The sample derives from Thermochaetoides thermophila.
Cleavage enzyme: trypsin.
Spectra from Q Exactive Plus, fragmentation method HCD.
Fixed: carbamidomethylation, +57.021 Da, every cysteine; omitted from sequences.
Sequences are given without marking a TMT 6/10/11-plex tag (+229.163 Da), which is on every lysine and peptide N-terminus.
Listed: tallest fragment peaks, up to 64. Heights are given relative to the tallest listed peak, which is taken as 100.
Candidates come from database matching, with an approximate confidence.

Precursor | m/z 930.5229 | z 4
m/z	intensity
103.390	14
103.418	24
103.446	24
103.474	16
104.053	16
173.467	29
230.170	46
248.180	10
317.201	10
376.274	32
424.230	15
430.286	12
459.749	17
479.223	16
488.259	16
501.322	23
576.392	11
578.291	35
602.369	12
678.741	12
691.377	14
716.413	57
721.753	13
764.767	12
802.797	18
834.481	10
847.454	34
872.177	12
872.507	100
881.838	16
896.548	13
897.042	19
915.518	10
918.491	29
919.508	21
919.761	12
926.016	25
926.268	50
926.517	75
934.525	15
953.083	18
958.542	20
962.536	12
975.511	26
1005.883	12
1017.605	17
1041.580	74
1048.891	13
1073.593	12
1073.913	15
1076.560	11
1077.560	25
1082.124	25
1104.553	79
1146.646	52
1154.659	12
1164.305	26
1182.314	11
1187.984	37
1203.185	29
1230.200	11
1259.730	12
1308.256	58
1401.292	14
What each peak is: y1 376.274, y3 576.392, y5 834.481, y8 1077.560, y10++ 896.548, y11++ 953.083, y12++ 1017.605, y12+++ 678.741, y13++ 1082.124, y13+++ 721.753, y14++ 1146.646, y14+++ 764.767, y15++ 1203.185, y16++ 1259.730, y17++ 1308.256, y17+++ 872.507, y18+++ 915.518, y19++ 1401.292, y19+++ 934.525, y23+++ 1073.593, b1 317.201, b2 430.286, b3 501.322, b4 602.369, b5 716.413, b6 847.454, b7 918.491, b8 975.511, b9 1104.553, b21+++ 962.536, a9 1076.560, parent-H2O++++ 926.016, parent-NH3++++ 926.268, imm(M) 104.053, whole tag 230.170, y10++ isotope 897.042, parent-NH3++++ isotope 926.517
ID: SLATNMAGEPLIEEEIKKGGEEETVK
Confidence: very strong
Next best: nothing close
Formula: C151[13C]16H280N34[15N]4O53S
Calculated monoisotopic mass: 3718.0522 Da
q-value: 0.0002
Source protein: Altered inheritance of mitochondria protein 21 (CTHT_0042770, G0SAM1)
Organism: Chaetomium thermophilum
Observed mass: 3718.062 Da